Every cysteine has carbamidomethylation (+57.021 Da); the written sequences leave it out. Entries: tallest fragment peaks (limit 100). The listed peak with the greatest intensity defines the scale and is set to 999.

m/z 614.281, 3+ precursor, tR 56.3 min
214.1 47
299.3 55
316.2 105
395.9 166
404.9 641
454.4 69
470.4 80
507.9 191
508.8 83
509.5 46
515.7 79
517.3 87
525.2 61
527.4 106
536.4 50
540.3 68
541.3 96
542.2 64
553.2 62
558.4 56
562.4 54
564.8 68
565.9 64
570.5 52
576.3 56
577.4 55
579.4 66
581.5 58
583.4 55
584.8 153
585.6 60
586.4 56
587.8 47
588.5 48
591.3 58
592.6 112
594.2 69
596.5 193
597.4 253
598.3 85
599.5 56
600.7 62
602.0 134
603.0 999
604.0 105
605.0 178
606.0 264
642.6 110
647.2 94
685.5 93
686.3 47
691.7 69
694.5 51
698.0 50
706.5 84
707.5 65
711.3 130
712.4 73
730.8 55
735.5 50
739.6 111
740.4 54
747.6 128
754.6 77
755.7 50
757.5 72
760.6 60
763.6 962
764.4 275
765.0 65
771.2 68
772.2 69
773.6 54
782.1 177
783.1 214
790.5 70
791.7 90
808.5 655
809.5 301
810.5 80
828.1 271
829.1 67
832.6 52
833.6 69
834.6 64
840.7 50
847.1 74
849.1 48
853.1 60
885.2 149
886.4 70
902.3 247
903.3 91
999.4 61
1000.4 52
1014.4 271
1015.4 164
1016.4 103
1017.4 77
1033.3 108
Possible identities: {"WENQDDNMPGTVVAHK": 0.99}
Modified residues: none; Calculated mass: 1839.8210 Da; Observed mass: 1839.821 Da; Order taken from the database: G10-T11, V13-K16
Explained peaks: b2 = 316.2 | y8-H2O(2+) = 395.9 | y8(2+) = 404.9 | y4 = 454.4 | y9(2+) = 470.4 | b8(2+) = 517.3 | y10(2+) = 527.4 | y5 = 553.2 | b4 = 558.4 | y11(2+) = 584.8 | y12(2+) = 642.6 | b12-H2O(2+) = 685.5 | y13(2+) = 706.5 | y7 = 711.3 | y7 13C = 712.4 | y14(2+) = 763.6 | y8 = 808.5 | y8 13C = 809.5 | y15(2+) = 828.1 | b7-NH3 = 885.2 | b7-NH3 13C = 886.4 | b7 = 902.3 | b7 13C = 903.3 | b8 = 1033.3

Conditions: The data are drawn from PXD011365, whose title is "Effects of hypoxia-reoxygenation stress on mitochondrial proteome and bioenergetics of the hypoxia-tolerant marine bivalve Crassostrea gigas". The sample was prepared from Magallana gigas. Sample details: material: gill mitochondria; extract: phosphoprotein-enriched mitochondrial proteins. Digestion: trypsin. These are CID spectra. Fragment m/z values are accurate only to about 0.5.